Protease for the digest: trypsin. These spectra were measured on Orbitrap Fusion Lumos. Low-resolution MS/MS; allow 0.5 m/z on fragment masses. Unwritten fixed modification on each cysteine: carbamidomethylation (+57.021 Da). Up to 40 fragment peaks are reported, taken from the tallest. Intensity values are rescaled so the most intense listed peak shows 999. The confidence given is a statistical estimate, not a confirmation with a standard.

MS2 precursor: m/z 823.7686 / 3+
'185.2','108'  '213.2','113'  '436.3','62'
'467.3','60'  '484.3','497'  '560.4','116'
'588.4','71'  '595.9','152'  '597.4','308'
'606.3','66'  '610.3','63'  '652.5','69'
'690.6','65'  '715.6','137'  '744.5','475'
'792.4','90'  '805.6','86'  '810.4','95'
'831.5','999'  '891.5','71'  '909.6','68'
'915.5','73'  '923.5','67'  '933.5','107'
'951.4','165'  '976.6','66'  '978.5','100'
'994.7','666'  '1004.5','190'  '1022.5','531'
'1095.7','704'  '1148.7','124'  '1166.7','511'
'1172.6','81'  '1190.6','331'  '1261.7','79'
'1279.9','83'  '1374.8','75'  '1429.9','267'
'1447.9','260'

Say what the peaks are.
y4+ 484.3, y5+ +L 597.4, y6+ +F 744.5, y7+ +S 831.5, y8+ +Y 994.7, y9+ +T 1095.7, y10+ +A 1166.7, y11+ +L 1279.9, y13+ +PA 1447.9, b2+ +IV 213.2, b5+ +YTE 606.3, b8+ +TDE 951.4, b9+ +A 1022.5, b10++ +P 560.4, b11+ +A 1190.6, b11++ 595.9, b12++ +L 652.5, b13+ +A 1374.8, y4-NH3+ 467.3, y8-H2O+ 976.6, y11-H2O+ 1261.7, y13-H2O+ 1429.9, y13-H2O++ 715.6, b5-H2O+ 588.4, b8-H2O+ 933.5, b9-H2O+ 1004.5, b11-H2O+ 1172.6, a2+ 185.2

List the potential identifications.
IVYTETDEAPALATYSFLPIVR, 0.99

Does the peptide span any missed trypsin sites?
Missed cleavages: none.

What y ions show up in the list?
y4, y5, y6, y7, y8, y9, y10, y11 and y13.

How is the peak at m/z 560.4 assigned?
Ion b10++ is the peak at m/z 560.4: the first 10 residues (IVYTETDEAP), charge 2+.

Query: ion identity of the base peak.
The peak at m/z 831.5 belongs to y7+, i.e. the last 7 residues (SFLPIVR), charge 1+.